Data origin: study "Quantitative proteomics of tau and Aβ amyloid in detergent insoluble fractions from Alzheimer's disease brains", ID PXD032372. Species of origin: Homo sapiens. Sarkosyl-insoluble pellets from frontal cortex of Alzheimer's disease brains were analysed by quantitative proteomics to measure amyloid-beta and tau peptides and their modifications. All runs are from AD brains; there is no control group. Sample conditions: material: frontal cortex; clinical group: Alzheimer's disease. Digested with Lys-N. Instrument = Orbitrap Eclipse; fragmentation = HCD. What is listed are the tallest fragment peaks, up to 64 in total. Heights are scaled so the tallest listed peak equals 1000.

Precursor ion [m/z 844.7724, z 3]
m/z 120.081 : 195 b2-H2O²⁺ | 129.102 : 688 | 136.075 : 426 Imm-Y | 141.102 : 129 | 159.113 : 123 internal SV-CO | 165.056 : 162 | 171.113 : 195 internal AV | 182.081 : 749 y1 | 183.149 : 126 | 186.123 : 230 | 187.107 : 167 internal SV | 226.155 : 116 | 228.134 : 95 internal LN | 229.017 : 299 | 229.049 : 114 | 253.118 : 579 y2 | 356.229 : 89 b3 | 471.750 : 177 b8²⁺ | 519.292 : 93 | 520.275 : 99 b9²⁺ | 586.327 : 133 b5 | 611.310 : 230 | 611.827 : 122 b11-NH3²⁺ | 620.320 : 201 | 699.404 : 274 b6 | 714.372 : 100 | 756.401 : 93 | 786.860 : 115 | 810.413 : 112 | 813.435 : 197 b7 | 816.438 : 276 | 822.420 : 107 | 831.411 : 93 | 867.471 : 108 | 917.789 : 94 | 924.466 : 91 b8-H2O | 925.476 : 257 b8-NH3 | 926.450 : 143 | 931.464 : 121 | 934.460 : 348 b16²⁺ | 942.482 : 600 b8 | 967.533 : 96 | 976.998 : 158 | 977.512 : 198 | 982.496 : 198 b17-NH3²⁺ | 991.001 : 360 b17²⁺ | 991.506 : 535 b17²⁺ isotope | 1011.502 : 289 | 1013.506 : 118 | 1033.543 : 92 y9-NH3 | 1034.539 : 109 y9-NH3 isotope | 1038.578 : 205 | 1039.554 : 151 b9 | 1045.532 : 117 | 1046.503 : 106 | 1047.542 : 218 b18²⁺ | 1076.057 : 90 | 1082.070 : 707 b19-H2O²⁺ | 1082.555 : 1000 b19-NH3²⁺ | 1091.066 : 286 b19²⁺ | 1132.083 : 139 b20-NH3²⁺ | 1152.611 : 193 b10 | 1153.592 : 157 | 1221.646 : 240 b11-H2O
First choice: K[Carbamidomethyl]AVTELNEPLSNEDRNLLSVAY
Confidence: 55%
Runners-up: [Carbamidomethyl]-KAVTELNEPLSNEDRNLLSVAY (prob. 10%); KAVTE[Carbamidomethyl]LNEPLSNEDRNLLSVAY (prob. 5%)
Localization is not certain.